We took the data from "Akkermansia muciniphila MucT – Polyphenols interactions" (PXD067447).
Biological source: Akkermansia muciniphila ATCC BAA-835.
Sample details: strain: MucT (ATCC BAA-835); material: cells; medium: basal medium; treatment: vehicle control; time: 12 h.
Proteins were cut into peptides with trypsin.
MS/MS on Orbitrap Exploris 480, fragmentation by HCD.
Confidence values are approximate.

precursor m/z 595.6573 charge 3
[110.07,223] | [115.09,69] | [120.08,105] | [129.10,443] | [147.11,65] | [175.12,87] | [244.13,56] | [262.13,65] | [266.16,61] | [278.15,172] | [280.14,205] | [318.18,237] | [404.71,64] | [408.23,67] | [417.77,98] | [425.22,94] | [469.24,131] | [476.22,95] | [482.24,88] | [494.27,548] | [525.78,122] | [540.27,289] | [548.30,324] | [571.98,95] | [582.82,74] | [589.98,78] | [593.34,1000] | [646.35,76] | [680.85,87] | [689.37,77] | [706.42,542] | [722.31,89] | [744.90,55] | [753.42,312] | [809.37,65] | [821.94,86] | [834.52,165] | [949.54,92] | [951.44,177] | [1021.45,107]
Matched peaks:
mz,ion
175.12,y1
494.27,y4
593.34,y5
706.42,y6
834.52,y7
417.77,y7 2+
949.54,y8
689.37,y11 2+
753.42,y12 2+
821.94,y13 2+
548.30,y13 3+
571.98,y14 3+
280.14,b3
408.23,b4
951.44,b8
476.22,b8 2+
540.27,b9 2+
646.35,b11 2+
680.85,y11-NH3 2+
744.90,y12-NH3 2+
262.13,b3-H2O
115.09,a2
589.98,prec-NH3 3+
244.13,int(DK)
266.16,int(HK)
110.07,immonium H
Match: AAHKQNWDKIVGVYR (0.99)
Mods: none
Elemental formula: C81H125N25O21
Mass error: +1.1 ppm
Share of listed intensity explained: 73%
Bond coverage: 10 of 14
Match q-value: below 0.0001
From protein: 30S ribosomal protein S1 (Amuc_0247, B2UME1)
Organism: Akkermansia muciniphila
Precursor neutral mass: 1783.950 Da
Order not shown by the fragments: Q5-W7, G12-Y14